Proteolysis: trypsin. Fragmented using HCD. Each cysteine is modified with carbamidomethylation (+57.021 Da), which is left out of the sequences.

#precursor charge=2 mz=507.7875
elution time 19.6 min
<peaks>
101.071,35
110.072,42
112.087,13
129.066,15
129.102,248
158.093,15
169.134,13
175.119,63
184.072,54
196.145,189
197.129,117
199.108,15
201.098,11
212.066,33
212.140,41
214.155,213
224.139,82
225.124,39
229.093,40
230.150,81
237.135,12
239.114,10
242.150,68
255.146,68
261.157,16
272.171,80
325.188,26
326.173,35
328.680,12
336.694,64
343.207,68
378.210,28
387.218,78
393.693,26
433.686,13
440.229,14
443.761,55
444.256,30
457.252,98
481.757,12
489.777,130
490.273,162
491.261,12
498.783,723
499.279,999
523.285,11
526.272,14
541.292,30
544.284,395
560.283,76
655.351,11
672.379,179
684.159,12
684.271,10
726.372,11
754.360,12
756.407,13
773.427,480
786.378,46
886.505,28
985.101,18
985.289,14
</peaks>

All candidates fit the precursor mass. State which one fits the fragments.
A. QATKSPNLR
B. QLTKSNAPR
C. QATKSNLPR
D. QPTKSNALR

B, sequence QLTKSNAPR.

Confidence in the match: high
Matched peaks: 101.07 a(1), 112.09 imm R-NH3, 158.09 y(1)-NH3, 175.12 y(1), 212.14 internal-TK-H2O, 214.16 a(2), 224.14 b(2)-H2O, 225.12 b(2)-NH3, 230.15 internal-TK, 242.15 b(2), 255.15 y(2)-NH3, 272.17 y(2), 325.19 b(3)-H2O, 326.17 b(3)-NH3, 343.21 y(3), 378.21 y(7)-H2O^2, 387.22 y(7)^2, 440.23 y(4)-NH3, 443.76 y(8)^2, 457.25 y(4), 498.78 precursor-H2O^2, 499.28 precursor-NH3^2, 526.27 y(5)-H2O, 541.29 b(5)-NH3, 544.28 y(5), 726.37 b(7)-NH3, 756.41 y(7)-NH3, 773.43 y(7), 886.51 y(8)